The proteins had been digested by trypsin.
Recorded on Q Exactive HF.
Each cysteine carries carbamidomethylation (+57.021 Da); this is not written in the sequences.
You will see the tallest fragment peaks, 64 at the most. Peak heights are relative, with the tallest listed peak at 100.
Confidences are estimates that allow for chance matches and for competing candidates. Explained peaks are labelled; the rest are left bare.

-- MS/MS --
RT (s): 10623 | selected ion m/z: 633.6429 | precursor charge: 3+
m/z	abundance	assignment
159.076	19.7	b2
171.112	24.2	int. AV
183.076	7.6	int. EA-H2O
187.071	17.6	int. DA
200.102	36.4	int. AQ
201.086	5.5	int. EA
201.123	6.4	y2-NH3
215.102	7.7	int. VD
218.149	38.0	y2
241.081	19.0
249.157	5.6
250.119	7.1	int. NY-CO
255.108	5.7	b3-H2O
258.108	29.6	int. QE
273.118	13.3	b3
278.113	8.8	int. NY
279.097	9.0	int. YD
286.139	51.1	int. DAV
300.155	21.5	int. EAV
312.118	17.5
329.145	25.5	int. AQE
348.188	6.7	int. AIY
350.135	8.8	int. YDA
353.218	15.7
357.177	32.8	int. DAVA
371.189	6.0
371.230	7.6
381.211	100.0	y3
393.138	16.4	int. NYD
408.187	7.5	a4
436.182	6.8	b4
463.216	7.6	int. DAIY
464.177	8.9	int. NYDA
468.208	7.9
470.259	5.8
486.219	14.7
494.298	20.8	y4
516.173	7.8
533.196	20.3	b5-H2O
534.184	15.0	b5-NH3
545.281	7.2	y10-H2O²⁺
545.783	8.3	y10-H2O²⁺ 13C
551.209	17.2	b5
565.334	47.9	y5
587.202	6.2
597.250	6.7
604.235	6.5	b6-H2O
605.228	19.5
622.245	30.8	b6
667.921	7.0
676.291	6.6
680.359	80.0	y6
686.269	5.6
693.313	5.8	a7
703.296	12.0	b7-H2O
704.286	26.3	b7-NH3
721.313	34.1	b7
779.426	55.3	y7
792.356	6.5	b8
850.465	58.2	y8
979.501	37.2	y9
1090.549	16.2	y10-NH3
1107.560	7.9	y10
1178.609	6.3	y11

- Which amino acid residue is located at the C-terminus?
  K = lysine.

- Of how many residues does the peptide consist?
  The peptide has 18 residues.

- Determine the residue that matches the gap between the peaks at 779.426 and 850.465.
  A residue mass of 71.037, that of alanine (A), matches the observed gap of 71.039.

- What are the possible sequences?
  ASNYDAVAQEAVDAIYAK
Conf.: confident

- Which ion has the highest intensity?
  m/z 381.211 = y3; the last 3 residues (YAK), charge 1+.

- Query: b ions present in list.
  b2, b3, b4, b5, b6, b7 and b8.

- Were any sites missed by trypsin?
  No missed sites.